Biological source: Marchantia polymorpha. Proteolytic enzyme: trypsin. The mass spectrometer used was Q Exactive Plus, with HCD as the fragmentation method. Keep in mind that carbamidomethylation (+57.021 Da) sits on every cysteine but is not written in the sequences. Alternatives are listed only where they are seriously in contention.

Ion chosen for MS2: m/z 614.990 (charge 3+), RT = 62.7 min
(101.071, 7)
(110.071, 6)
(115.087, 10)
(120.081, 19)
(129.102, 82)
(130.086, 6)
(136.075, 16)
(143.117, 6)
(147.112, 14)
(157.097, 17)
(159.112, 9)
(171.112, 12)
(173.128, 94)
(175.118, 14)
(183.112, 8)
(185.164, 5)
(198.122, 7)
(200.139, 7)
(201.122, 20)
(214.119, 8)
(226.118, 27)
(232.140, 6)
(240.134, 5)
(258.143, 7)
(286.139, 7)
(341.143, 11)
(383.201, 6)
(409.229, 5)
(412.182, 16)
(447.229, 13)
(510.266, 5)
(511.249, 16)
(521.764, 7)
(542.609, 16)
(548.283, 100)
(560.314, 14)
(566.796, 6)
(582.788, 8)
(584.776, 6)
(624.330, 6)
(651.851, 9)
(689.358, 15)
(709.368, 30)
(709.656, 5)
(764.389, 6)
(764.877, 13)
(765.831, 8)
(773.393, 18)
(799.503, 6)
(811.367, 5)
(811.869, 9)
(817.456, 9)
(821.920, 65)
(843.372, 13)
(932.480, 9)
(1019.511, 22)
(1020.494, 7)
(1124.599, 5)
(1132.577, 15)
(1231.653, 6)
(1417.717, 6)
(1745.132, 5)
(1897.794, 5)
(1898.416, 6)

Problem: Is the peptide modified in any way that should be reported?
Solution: No, there is none to report.

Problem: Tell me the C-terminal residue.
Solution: That is arginine (R).

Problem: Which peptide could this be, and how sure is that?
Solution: SLPQDAVISDKELSQGR - very strong

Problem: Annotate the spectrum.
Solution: 548.283 (y15^3), 173.128 (a2), 821.920 (y15^2), 709.368 (y13^2), 226.118 (internal-PQ), 1019.511 (y9), 201.122 (b2), 773.393 (y14^2), 412.182 (internal-PQDA), 511.249 (internal-PQDAV), 689.358 (y6), 1132.577 (y10), 175.118 (y1), 560.314 (y5), 447.229 (y4), 764.877 (y14-NH3^2), 171.112 (internal-AV), 341.143 (internal-PQD), 817.456 (y7), 932.480 (y8), 651.851 (y12^2), 183.112 (b2-H2O), 198.122 (internal-PQ-CO), 258.143 (internal-KE), 101.071 (immonium Q), 286.139 (internal-DAV), 1231.653 (y11), 764.389 (y14-H2O^2), 143.117 (internal-AV-CO), 1417.717 (y13), 624.330 (internal-PQDAVI), 232.140 (y2), 566.796 (y10^2), 409.229 (y7^2), 240.134 (internal-KE-H2O), 510.266 (y9^2)